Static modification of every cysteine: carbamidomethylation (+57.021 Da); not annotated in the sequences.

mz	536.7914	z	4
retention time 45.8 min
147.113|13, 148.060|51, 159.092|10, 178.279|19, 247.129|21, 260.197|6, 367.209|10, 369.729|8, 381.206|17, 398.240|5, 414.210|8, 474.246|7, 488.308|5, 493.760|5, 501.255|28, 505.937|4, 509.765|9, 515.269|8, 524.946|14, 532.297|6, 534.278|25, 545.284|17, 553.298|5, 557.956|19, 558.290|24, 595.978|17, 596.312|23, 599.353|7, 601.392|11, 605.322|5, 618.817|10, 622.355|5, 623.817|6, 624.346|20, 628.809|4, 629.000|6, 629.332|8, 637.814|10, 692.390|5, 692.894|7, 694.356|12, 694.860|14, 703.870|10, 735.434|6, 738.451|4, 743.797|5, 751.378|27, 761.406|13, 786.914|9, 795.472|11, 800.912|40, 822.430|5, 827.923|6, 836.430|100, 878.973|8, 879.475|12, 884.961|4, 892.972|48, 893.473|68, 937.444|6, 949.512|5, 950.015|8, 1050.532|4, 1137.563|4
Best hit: FHRHMIDLSHINVALIVE
How sure: 99%
Could also be: none
Theoretical neutral mass: 2143.1361 Da; Share of listed intensity explained: 58%
Annotated peaks:
147.113|13 <none>, 148.060|51 <y1>, 159.092|10 <none>, 178.279|19 <none>, 247.129|21 <y2>, 260.197|6 <none>, 367.209|10 <none>, 369.729|8 <none>, 381.206|17 <none>, 398.240|5 <int(INVA)>, 414.210|8 <none>, 474.246|7 <none>, 488.308|5 <none>, 493.760|5 <none>, 501.255|28 <b12 3+>, 505.937|4 <none>, 509.765|9 <none>, 515.269|8 <none>, 524.946|14 <none>, 532.297|6 <none>, 534.278|25 <b13 3+>, 545.284|17 <none>, 553.298|5 <none>, 557.956|19 <b14 3+>, 558.290|24 <b14 3+ isotope>, 595.978|17 <none>, 596.312|23 <none>, 599.353|7 <none>, 601.392|11 <none>, 605.322|5 <none>, 618.817|10 <none>, 622.355|5 <none>, 623.817|6 <none>, 624.346|20 <none>, 628.809|4 <b10-H2O 2+>, 629.000|6 <none>, 629.332|8 <none>, 637.814|10 <b10 2+>, 692.390|5 <none>, 692.894|7 <none>, 694.356|12 <b11 2+>, 694.860|14 <b11 2+ isotope>, 703.870|10 <none>, 735.434|6 <none>, 738.451|4 <none>, 743.797|5 <none>, 751.378|27 <b12 2+>, 761.406|13 <none>, 786.914|9 <none>, 795.472|11 <none>, 800.912|40 <b13 2+>, 822.430|5 <none>, 827.923|6 <b14-NH3 2+>, 836.430|100 <b14 2+>, 878.973|8 <none>, 879.475|12 <none>, 884.961|4 <none>, 892.972|48 <b15 2+>, 893.473|68 <b15 2+ isotope>, 937.444|6 <b7>, 949.512|5 <b16 2+>, 950.015|8 <b16 2+ isotope>, 1050.532|4 <b8>, 1137.563|4 <b9>

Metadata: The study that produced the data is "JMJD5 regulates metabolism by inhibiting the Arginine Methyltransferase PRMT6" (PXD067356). The study's record names Homo sapiens and Mus musculus. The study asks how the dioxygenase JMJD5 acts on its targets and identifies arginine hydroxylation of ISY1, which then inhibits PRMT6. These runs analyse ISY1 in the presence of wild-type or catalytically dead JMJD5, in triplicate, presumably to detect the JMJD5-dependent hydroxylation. Experimental condition: genotype: JMJD5 catalytically dead mutant. Digestion was done with trypsin. Instrument: Orbitrap Fusion Lumos; fragmentation: HCD.